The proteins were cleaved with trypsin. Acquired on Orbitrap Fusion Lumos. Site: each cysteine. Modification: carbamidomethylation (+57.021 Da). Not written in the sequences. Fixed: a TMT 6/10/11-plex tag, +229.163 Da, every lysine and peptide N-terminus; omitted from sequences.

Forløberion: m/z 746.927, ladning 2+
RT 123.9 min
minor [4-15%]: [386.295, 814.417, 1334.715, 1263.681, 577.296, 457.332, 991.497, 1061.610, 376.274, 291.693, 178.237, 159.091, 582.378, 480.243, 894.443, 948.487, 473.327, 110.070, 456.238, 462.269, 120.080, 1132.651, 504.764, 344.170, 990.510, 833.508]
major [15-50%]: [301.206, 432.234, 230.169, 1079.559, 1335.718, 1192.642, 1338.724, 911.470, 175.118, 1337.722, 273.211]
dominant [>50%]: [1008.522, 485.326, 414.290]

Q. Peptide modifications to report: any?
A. Modifications to report: none.

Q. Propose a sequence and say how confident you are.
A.
1) ALAPPPGLDAWR (confidence 0.99)

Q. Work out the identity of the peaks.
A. y9+ (1008.522) | b3+ (485.326) | b2+ (414.290) | b1+ (301.206) | y3+ (432.234) | cleaved tag (230.169) | y10+ (1079.559) | y11+ (1192.642) | y8+ (911.470) | y1+ (175.118) | a1+ (273.211) | a2+ (386.295) | y7+ (814.417) | internal-PPPGLD (577.296) | a3+ (457.332) | y9-NH3+ (991.497) | b9+ (1061.610) | immonium W (159.091) | b4+ (582.378) | internal-PPGLD (480.243) | y8-NH3+ (894.443) | y8++ (456.238) | internal-PPPGL (462.269) | b10+ (1132.651) | y9++ (504.764) | y2-NH3+ (344.170) | y9-H2O+ (990.510) | b7+ (833.508)

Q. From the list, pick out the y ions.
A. y1, y3, y7, y8, y9, y10 and y11.